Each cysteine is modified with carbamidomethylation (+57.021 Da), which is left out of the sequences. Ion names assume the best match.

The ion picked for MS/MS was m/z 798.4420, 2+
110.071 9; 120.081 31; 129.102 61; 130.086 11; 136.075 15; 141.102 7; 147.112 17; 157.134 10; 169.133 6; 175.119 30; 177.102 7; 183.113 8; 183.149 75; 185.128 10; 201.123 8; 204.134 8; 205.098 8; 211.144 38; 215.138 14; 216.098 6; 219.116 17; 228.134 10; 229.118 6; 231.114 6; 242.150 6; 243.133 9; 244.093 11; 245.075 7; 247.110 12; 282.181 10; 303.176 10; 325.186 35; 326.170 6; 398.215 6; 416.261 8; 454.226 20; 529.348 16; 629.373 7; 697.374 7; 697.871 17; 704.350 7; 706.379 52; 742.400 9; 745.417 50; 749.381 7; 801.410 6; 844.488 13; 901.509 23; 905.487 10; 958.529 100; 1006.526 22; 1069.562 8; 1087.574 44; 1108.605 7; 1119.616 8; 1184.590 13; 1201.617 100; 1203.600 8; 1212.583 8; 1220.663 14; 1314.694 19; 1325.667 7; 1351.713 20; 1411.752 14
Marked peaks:
175.119 y1 +R
303.176 y2 +Q
416.261 y3 +L
529.348 y4 +L
745.417 y6 +SE
844.488 y7 +V
901.509 y8 +G
958.529 y9 +G
1087.574 y10 +E
1201.617 y11 +N
1314.694 y12 +L
1411.752 y13 +P
706.379 y13(2+)
185.128 b2 +LA
282.181 b3 +P
1069.562 y10-H2O
1184.590 y11-NH3
697.374 y13-H2O(2+)
697.871 y13-NH3(2+)
157.134 a2
183.149 int PL-CO
211.144 int PL
215.138 int EL-CO
216.098 int NE-CO
228.134 int LN
242.150 int LQ
243.133 int EL
244.093 int NE
325.186 int PLN
454.226 int PLNE
Peptide call: LAPLNEGGVSELLQR
Confidence: confident
Modified residues: none
Formula: C69H118N20O23
Calculated monoisotopic mass: 1594.8679 Da
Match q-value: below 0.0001
Protein match: Leucine zipper transcription factor-like protein 1 (lztfl1, Q7ZV21)
Protein positions: 137-151
Organism: Danio rerio
Observed mass: 1594.869 Da
Order not fixed by the main ion series: L1-A2, S10-E11

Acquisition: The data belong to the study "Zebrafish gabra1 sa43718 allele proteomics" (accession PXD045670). The sample was prepared from Danio rerio. Sample conditions: material: whole brain homogenate. The protease used was trypsin. Instrument for these spectra: Q Exactive.